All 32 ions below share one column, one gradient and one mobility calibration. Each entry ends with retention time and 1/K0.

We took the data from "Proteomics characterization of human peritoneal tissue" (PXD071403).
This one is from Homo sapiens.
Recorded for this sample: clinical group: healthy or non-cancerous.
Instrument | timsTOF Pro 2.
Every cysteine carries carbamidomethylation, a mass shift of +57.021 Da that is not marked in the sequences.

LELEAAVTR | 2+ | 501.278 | 34.3 min | 0.832
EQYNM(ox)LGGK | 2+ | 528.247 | 9.3 min | 0.846
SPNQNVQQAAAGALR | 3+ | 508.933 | 26.6 min | 0.792
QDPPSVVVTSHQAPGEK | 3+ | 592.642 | 15.7 min | 0.891
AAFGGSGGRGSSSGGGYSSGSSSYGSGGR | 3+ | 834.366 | 12.5 min | 0.999
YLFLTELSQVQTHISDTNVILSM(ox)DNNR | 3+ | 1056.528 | 78.7 min | 1.062
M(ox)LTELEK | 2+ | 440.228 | 12.5 min | 0.765
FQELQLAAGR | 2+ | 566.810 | 35.7 min | 0.870
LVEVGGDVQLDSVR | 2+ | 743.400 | 42.8 min | 0.969
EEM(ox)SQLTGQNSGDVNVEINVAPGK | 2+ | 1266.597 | 40.9 min | 1.275
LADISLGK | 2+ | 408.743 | 26.8 min | 0.759
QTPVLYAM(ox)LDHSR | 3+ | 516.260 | 29.7 min | 0.805
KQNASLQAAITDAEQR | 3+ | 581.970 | 34.9 min | 0.807
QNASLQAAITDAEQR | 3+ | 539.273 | 46.1 min | 0.883
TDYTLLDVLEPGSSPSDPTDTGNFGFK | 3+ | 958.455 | 82.2 min | 0.972
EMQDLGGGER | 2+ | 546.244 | 11.3 min | 0.833
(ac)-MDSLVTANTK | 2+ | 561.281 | 47.5 min | 0.900
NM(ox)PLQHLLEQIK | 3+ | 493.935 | 56.0 min | 0.783
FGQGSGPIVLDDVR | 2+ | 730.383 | 48.0 min | 0.987
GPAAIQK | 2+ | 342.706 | 3.6 min | 0.688
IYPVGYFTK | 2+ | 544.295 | 46.9 min | 0.862
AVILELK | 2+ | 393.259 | 50.6 min | 0.778
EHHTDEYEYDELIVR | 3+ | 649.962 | 36.7 min | 0.819
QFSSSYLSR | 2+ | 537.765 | 25.5 min | 0.864
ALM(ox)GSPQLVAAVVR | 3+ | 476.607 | 47.9 min | 0.808
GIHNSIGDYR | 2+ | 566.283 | 12.3 min | 0.898
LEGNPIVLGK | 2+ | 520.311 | 30.6 min | 0.836
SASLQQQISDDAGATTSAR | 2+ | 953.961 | 38.9 min | 1.112
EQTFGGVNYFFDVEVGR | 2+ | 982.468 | 75.6 min | 1.126
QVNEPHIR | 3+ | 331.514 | 6.5 min | 0.676
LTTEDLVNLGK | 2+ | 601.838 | 50.9 min | 0.897
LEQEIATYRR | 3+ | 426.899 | 14.0 min | 0.750